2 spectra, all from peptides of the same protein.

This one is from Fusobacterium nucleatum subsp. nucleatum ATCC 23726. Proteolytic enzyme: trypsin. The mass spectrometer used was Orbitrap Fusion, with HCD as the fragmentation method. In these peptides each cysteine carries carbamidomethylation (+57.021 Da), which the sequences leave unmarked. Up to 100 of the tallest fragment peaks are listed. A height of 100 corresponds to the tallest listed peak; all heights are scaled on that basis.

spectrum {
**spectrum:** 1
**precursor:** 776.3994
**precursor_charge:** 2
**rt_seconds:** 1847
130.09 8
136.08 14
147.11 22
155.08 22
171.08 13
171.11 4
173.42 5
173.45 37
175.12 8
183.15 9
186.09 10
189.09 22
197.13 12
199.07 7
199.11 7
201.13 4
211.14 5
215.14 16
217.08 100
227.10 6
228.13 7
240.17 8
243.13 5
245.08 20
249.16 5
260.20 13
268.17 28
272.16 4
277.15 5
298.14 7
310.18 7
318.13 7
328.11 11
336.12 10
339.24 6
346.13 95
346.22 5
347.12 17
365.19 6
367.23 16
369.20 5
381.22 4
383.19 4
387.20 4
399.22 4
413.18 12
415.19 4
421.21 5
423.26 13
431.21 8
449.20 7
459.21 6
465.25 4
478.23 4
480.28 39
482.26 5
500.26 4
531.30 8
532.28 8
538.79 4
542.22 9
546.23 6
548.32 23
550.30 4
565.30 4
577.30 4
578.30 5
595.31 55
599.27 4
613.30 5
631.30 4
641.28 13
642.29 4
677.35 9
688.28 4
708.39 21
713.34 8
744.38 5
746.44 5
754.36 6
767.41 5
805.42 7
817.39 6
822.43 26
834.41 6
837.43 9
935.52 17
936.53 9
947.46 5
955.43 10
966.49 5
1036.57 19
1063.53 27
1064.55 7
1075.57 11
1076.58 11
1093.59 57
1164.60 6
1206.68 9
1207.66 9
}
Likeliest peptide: TDEIGTLNLN(deam)GYIK (prob. 99%)
Labelled peaks: 147.11: y1, 260.20: y2, 423.26: y3, 480.28: y4, 595.31: y5, 708.39: y6, 822.43: y7, 935.52: y8, 1036.57: y9, 1093.59: y10, 1206.68: y11, 217.08: b2, 346.13: b3, 459.21: b4, 130.09: y1-NH3, 805.42: y7-NH3, 1075.57: y10-H2O, 538.79: y10-NH3 2+, 199.07: b2-H2O, 328.11: b3-H2O, 599.27: b6-H2O, 189.09: a2, 318.13: a3, 431.21: a4, 197.13: internal TL-H2O, 215.14: internal TL, 228.13: internal LN, 243.13: internal EI, 245.08: internal DE, 249.16: internal YI-CO, 272.16: internal IGT, 277.15: internal YI, 336.12: internal N(deam)GY, 449.20: internal LN(deam)GY, 136.08: imm. Y

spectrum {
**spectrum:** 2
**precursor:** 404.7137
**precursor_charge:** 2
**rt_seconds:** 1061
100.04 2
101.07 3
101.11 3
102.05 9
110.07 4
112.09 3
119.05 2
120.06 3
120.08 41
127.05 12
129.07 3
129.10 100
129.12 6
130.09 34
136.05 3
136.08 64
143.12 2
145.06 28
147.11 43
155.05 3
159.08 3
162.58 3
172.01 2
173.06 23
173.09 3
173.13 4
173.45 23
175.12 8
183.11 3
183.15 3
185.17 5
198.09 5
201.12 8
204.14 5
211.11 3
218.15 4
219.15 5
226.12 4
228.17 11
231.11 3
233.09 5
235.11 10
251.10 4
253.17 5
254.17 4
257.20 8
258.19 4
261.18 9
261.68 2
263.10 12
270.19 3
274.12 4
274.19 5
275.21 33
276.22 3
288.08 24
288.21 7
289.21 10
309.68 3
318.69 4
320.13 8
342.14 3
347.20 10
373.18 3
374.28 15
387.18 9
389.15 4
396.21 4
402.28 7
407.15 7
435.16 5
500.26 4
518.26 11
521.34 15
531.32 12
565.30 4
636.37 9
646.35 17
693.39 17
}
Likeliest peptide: N(deam)GDFVKK (prob. 99%)
Labelled peaks: 147.11: y1, 275.21: y2, 374.28: y3, 521.34: y4, 261.18: y4 2+, 636.37: y5, 318.69: y5 2+, 693.39: y6, 347.20: y6 2+, 173.06: b2, 288.08: b3, 129.10: y1-H2O, 130.09: y1-NH3, 257.20: y2-H2O, 309.68: y5-H2O 2+, 155.05: b2-H2O, 145.06: a2, 320.13: internal GDF, 101.11: imm. K, 120.08: imm. F

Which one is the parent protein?
Efflux transporter, RND family, MFP subunit (HMPREF0397_1343, D5RDQ8).

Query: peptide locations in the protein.
TDEIGTLNLNGYIK (48-61), NGDFVKK (83-89).

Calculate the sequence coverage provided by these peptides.
They cover 6% of the protein, 21 of its 380 residues.